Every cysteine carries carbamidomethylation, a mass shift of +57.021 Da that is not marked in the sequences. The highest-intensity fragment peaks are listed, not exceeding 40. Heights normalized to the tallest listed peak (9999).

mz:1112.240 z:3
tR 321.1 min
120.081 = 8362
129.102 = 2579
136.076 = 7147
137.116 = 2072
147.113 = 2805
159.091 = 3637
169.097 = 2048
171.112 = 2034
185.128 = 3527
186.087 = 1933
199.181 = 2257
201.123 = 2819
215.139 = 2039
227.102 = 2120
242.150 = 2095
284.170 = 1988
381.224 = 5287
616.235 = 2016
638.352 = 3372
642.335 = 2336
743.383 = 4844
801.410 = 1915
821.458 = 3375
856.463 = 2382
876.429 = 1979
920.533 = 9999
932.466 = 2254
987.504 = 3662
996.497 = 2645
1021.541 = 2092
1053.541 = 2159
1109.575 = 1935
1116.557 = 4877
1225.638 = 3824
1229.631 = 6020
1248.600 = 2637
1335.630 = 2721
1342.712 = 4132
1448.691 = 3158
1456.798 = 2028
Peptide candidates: {"GPRPVQSVVPEMEESGAQLLLEMLTFNPHK isolated at M+1": 0.90}
Chemical formula: C147H237N39O45S2 | Monoisotopic mass: 3332.6897 Da | Explained intensity: 58% | Backbone bonds with an ion: 12 of 29 | Protein match: Cyclin-dependent kinase 4 (CDK4, P11802) | Protein positions: 253-282 | Protein's organism: Homo sapiens | Neutral mass: 3333.698 Da (M+1 peak)
Peaks accounted for:
120.081 → imm(F)
129.102 → y1-H2O
147.113 → y1
215.139 → int LT
227.102 → int PE
242.150 → int QL
284.170 → y2
381.224 → y3
642.335 → y5
743.383 → y6
821.458 → b8
856.463 → y7
920.533 → b9
987.504 → y8
996.497 → b19 2+
1109.575 → b21 2+
1116.557 → y9
1229.631 → y10
1248.600 → y22-NH3 2+
1342.712 → y11

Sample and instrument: The sample is from Homo sapiens. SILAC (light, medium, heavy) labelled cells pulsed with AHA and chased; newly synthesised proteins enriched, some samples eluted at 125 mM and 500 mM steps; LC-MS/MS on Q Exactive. Sample details: material: cells. Proteolysis: trypsin. Fragmentation was carried out by HCD.